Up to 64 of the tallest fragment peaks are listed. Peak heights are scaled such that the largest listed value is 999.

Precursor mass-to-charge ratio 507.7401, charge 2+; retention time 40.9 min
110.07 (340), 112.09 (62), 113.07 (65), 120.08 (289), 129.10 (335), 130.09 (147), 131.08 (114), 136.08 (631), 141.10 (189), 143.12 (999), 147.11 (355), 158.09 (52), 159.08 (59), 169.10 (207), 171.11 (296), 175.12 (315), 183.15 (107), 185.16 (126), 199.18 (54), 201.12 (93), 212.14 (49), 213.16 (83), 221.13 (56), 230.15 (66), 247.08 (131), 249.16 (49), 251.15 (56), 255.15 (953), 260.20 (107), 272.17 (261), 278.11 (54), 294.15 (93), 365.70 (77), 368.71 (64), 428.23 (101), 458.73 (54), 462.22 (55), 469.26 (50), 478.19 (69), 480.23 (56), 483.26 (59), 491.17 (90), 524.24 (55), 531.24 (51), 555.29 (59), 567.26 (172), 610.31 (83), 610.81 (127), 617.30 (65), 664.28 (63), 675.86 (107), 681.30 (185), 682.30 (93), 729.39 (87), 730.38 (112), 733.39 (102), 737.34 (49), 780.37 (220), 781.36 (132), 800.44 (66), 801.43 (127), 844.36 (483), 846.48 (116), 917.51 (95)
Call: AVYNSWM[Oxidation]K [99%]
PTMs: oxidation on M7
Elemental formula: C46H67N11O13S
Precursor mass error: +1.6 ppm
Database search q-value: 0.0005
Protein: Peroxisomal trans-2-enoyl-CoA reductase (Pecr, Q9WVK3)
Taxon: Rattus norvegicus
Labelled peaks: 147.11: y1 +K, 294.15: y2 +M[Oxidation], 480.23: y3 +W, 567.26: y4 +S, 681.30: y5 +N, 844.36: y6 +Y, 171.11: b2 +AV, 129.10: y1-H2O, 130.09: y1-NH3, 230.15: y2-CH4SO, 462.22: y3-H2O, 617.30: y5-CH4SO, 664.28: y5-NH3, 780.37: y6-CH4SO, 143.12: a2, 136.08: Y immonium

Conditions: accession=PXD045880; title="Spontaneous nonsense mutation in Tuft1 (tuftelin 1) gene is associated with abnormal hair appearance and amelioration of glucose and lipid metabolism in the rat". Sample species: Rattus norvegicus. Liver powder solubilised in 1% SDS, reduced with TCEP, alkylated with MMTS, SP4 cleanup, Lys-C/trypsin digestion, C18 desalting; 50 cm C18 nanoLC, 120 min gradient, Orbitrap Exploris 480 DDA with FAIMS (-40/-60 V). Conditions of this sample: strain: BXH6 recombinant inbred; material: liver; genotype: wild type. The digest was prepared with trypsin. Acquisition: HCD on Orbitrap Exploris 480.